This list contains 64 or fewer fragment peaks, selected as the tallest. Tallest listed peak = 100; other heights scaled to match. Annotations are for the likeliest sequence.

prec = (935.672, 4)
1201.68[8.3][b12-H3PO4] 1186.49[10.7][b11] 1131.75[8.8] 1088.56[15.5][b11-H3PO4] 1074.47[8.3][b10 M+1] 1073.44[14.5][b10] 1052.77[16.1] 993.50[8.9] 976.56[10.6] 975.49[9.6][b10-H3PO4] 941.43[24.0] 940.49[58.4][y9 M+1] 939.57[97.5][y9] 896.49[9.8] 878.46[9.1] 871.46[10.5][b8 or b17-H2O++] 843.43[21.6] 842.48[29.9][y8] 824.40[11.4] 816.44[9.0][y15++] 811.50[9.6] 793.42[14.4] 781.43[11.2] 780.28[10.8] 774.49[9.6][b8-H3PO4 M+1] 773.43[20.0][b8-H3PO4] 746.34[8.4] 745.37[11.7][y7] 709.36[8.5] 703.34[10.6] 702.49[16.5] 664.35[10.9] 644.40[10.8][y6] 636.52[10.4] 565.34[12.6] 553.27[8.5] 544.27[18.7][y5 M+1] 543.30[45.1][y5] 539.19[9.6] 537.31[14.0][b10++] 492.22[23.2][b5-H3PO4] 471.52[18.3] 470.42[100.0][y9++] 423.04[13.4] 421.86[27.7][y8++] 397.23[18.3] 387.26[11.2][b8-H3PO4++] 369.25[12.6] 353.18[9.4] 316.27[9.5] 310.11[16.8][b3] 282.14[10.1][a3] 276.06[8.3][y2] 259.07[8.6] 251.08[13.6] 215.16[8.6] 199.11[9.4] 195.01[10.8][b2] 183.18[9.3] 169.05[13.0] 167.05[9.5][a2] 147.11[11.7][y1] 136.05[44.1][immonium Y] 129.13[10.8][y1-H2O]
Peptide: GHDLS[Phospho]PLASDILTNTSGSM[Oxidation]DEGDDYLPPTTPAVEK (near certain)
Molecular formula: C155H244N39O64PS
Theoretical neutral mass: 3738.6496 Da
Intensity explained: 63%
Cleavages seen: 12 of 34

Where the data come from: Sample origin: Mus musculus. The peptides were measured on Orbitrap Fusion Lumos. Fragment tolerance: 0.5 m/z.